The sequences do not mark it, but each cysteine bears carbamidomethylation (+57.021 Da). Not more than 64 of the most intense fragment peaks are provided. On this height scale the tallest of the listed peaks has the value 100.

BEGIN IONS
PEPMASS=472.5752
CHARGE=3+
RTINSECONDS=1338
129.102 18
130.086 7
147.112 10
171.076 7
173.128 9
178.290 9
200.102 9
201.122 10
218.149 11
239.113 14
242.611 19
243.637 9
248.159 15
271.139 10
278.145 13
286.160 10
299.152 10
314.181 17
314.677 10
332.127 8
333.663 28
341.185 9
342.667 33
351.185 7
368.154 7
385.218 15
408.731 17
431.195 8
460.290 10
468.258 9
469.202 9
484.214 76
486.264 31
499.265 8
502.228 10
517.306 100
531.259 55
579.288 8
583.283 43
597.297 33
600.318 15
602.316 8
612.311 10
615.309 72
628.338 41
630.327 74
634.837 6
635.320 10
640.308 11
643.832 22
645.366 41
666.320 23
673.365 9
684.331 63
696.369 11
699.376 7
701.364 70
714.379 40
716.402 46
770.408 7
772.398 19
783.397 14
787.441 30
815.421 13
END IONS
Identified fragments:
- y1-H2O+, 129.102
- y1-NH3+, 130.086
- y1+, 147.112
- internal-VT-CO, 173.128
- internal-VT, 201.122
- internal-TH, 239.113
- b4-H2O++, 242.611
- y4++, 243.637
- y2+, 248.159
- y5-H2O++, 299.152
- b6-H2O++, 342.667
- internal-ETH, 368.154
- y3+, 385.218
- y4-H2O+, 468.258
- internal-ETHT, 469.202
- b4-H2O+, 484.214
- y4+, 486.264
- b4+, 502.228
- b5-H2O+, 583.283
- y5-H2O+, 597.297
- y10++, 600.318
- y5+, 615.309
- y11-H2O++, 634.837
- y11++, 643.832
- b6-H2O+, 684.331
- y6-H2O+, 696.369
- y6+, 714.379
- b7-H2O+, 783.397
- y7+, 815.421
First choice: ESERVTVETHTK
How sure: 99%
Alternative assignments: none
Modified residues: none | Elemental formula: C58H98N18O23 | Calculated mass: 1414.7052 Da | Mass error: -1.0 ppm | Matched intensity: 46% | Cleavages seen: 10 of 11 | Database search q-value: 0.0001 | Protein match: Titin (Ttn, A2ASS6) | Protein positions: 31570-31581 | Organism: Mus musculus | Order not shown by the fragments: E3-R4

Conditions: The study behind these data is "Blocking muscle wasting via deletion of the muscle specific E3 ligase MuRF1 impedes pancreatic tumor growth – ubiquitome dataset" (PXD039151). Organism: Mus musculus. The sample: material: tibialis anterior muscle (pooled); extract: diGly (K-ε-GG) ubiquitin remnant peptide enrichment. For digestion, trypsin was used. Run on Orbitrap Fusion Lumos, fragmented with HCD.